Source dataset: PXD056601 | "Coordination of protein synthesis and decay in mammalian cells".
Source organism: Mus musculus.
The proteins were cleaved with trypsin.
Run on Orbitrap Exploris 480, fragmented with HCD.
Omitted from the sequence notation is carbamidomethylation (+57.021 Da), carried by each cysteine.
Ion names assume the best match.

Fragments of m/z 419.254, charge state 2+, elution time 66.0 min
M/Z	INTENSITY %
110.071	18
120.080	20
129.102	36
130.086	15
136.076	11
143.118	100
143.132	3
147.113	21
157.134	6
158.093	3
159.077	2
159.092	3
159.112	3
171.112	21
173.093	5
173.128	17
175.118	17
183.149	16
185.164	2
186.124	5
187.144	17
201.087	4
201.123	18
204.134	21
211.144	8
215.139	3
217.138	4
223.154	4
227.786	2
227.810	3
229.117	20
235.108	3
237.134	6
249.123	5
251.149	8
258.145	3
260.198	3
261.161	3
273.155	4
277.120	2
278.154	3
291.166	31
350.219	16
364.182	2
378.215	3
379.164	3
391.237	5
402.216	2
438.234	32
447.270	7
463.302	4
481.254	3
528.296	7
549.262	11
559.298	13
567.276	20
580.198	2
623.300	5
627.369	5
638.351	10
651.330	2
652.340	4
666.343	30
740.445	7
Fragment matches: H immonium at 110.071; y1-18 at 129.102; y1-17 at 130.086; y1 at 147.113; a2 at 183.149; b2 at 211.144; y2 at 278.154; y3 at 391.237; b4 at 447.270; y4 at 528.296; y5 at 627.369; y6 at 740.445
Plausible peptides:
1. PLVHLMK	0.95
Chemical formula: C39H68N10O8S; Intensity explained: 21%; Bonds covered: 6 of 6; Protein: SEC24 homolog B, COPII coat complex component (Sec24b, Q80ZX0); Residues: 1092-1098; Species: Mus musculus; Cleavage: one end was not made by the enzyme; Residues the ladder does not order: none